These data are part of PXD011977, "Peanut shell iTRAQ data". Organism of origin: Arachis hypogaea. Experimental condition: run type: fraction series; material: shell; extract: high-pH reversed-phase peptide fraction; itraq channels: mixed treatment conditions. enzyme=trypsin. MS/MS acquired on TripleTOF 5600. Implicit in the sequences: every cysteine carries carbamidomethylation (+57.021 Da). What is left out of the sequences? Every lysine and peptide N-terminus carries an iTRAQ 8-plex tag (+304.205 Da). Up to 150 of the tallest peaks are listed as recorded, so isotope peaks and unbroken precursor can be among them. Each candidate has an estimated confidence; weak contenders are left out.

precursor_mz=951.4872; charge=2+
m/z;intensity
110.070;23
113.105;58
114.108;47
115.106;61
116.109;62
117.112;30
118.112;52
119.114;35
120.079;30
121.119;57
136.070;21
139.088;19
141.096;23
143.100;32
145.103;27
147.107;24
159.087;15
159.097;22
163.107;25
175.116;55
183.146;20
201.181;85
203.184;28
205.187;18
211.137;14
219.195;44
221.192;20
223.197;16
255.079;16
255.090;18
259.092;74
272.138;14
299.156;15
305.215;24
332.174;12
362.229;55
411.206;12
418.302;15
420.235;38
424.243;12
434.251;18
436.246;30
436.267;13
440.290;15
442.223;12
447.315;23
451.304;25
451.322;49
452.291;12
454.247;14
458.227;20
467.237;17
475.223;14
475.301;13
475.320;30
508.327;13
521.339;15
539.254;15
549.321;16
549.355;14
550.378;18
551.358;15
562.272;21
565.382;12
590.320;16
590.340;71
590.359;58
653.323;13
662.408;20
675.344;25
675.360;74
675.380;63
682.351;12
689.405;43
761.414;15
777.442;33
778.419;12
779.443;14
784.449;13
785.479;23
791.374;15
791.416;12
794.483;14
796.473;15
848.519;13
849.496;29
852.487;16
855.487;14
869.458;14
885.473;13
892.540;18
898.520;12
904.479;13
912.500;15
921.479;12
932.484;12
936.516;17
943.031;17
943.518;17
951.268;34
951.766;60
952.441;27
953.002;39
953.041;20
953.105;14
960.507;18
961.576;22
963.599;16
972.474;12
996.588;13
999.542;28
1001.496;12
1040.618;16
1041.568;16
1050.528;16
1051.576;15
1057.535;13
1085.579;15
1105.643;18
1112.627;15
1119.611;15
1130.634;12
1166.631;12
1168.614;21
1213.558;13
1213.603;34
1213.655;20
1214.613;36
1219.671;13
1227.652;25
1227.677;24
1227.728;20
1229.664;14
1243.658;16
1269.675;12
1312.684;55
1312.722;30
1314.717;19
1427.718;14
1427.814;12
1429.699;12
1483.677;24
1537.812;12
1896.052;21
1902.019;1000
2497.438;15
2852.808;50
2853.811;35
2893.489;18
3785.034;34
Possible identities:
- GLDVYFLDLSWNR (prob. 0.99)
Formula: C82[13C]7H132N21[15N]O24
Theoretical neutral mass: 1900.9990 Da
Error: -20.6 ppm
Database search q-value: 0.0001
Source protein: Leucine-rich repeat-containing N-terminal plant-type domain-containing protein (Ahy_A03g010485, A0A445DMD2)
Location: 222-234
Organism: Arachis hypogaea
Neutral mass: 1900.960 Da
Peaks accounted for:
y1 175.116
y4 562.272
y5 675.360
y8 1050.528
y9 1213.603
y10 1312.684
y11 1427.718
b1 362.229
b2 475.320
b3 590.340
b4 689.405
b5 852.487
b6 999.542
b7 1112.627
b8 1227.652
y2-NH3 272.138
y7-H2O 885.473
a2 447.315
reporter 113.105
reporter 114.108
reporter 115.106
reporter 116.109
reporter 117.112
reporter 118.112
reporter 119.114
reporter 121.119
y9 isotope 1214.613